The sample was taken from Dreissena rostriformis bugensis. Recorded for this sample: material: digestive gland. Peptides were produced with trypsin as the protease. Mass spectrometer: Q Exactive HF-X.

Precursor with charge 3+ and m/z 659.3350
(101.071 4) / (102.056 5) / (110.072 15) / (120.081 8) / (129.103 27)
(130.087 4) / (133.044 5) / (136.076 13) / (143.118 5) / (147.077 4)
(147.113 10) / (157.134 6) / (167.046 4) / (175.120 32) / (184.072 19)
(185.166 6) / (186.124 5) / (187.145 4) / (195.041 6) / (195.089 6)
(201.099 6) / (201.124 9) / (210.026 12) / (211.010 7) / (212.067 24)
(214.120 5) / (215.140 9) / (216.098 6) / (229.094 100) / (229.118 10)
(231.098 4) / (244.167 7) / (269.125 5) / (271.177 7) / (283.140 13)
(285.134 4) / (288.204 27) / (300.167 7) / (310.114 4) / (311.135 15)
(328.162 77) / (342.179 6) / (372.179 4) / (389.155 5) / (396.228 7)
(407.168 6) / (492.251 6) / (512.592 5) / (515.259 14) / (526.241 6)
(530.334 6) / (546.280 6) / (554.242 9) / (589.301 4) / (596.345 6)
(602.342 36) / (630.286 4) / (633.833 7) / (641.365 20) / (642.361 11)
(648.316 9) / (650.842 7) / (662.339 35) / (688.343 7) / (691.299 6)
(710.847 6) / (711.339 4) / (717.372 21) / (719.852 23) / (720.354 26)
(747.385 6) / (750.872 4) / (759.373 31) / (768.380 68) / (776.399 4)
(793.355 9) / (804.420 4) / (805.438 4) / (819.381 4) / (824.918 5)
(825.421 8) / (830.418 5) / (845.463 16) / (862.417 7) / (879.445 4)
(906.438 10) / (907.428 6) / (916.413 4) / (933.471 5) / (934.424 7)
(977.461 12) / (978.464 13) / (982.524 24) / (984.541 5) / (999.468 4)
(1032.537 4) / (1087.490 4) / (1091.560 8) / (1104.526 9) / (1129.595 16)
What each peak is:
y1: 175.120
y2: 288.204
y4: 602.342
y5: 717.372
y6: 845.463
y7: 982.524
y8: 1129.595
y9^2+: 633.833
y10^2+: 662.339
y11^2+: 719.852
y12^2+: 768.380
y13^2+: 824.918
b2: 229.094
b3: 328.162
y2-NH3: 271.177
y11-H2O^2+: 710.847
y11-NH3^2+: 711.339
y12-H2O^2+: 759.373
b2-NH3: 212.067
b3-NH3: 311.135
a2: 201.099
a3: 300.167
NV-CO internal: 186.124
GH internal: 195.089
NV internal: 214.120
HF internal: 285.134
N[Deamidated]GH internal: 310.114
PN[Deamidated]GH internal: 407.168
PN[Deamidated]GHFH internal: 691.299
Imm-Q: 101.071
Imm-H: 110.072
Imm-F: 120.081
y11^2+ M+1: 720.354
y13^2+ M+1: 825.421
Candidate: NNVIPN[Deamidated]GHFHKDWQIR (0.99)
Formula: C89H130N28O24
Precursor mass error: +1.0 ppm
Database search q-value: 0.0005
Precursor neutral mass: 1974.983 Da
Residues whose order the peaks leave open: W13-Q14